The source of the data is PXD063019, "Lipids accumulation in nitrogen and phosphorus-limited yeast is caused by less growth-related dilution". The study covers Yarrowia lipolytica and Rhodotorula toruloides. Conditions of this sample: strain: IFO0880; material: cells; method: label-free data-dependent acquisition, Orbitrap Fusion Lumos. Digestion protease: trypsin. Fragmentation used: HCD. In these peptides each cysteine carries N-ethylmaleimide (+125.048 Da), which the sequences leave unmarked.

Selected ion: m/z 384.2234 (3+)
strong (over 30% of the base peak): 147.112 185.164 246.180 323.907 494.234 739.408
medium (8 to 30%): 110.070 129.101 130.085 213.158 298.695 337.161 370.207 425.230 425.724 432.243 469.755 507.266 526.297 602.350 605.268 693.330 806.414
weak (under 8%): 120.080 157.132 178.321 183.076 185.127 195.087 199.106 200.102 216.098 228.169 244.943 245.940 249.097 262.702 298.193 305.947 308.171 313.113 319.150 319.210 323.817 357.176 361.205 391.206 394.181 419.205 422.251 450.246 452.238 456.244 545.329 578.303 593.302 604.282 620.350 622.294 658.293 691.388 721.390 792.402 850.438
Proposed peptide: VLAQHGIADVK (prob. 0.99)
Elemental formula: C51H87N15O15
Bond coverage: 9 of 10
Residues the ladder does not order: A3-Q4
Peaks accounted for:
147.112 y_1
246.180 y_2
361.205 y_3
432.243 y_4
545.329 y_5
602.350 y_6
739.408 y_7
370.207 y_7(2+)
469.755 y_9(2+)
526.297 y_10(2+)
213.158 b_2
129.101 y_1-18
130.085 y_1-17
228.169 y_2-18
721.390 y_7-18
850.438 y_8-17
425.230 y_8-18(2+)
425.724 y_8-17(2+)
185.164 a_2
157.132 internal-LA-28
185.127 internal-LA
195.087 internal-HG
200.102 internal-AQ
308.171 internal-HGI
337.161 internal-AQH
357.176 internal-GIAD
394.181 internal-AQHG
450.246 internal-LAQH
110.070 immonium H